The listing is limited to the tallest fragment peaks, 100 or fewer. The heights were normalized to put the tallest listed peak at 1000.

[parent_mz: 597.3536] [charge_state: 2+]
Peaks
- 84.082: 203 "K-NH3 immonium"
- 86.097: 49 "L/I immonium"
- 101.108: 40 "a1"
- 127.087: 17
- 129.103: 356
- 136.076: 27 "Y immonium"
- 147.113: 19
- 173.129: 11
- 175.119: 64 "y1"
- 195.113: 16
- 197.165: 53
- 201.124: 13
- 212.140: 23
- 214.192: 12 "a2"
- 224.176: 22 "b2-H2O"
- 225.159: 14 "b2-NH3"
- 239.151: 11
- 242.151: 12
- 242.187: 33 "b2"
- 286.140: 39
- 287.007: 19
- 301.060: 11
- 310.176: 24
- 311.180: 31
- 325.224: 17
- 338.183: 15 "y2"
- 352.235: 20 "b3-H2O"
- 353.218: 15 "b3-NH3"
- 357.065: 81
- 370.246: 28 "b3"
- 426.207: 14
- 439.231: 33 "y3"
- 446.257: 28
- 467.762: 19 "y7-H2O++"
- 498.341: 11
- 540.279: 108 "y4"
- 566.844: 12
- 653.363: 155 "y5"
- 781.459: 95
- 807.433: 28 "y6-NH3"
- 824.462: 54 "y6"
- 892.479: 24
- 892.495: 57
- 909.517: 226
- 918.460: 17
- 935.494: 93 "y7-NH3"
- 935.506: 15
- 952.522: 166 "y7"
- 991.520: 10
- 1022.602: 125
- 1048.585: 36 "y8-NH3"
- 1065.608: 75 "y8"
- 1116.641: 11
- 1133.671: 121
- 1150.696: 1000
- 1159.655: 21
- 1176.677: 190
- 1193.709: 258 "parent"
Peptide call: KIQK(carb)LTTYR, fairly confident, 90%
Error: -0.1 ppm
Share of listed intensity explained: 36%
Bonds covered: 8 of 8
Measured neutral mass: 1192.693 Da

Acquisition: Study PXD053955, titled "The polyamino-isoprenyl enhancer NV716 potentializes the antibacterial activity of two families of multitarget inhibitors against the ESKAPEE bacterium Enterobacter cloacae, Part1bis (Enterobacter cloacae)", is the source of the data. Origin (species): Enterobacter cloacae. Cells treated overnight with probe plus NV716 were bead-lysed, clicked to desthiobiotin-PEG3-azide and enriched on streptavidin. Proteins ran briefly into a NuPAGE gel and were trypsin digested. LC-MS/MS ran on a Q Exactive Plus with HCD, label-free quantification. The sample: strain: ATCC 23355; material: cell lysate; extract: streptavidin enrichment of click-labelled proteins. Digested with trypsin. Run on Q Exactive Plus. These are deconvoluted peaks, so an ion of higher charge, the precursor included, can appear at its 1+ m/z.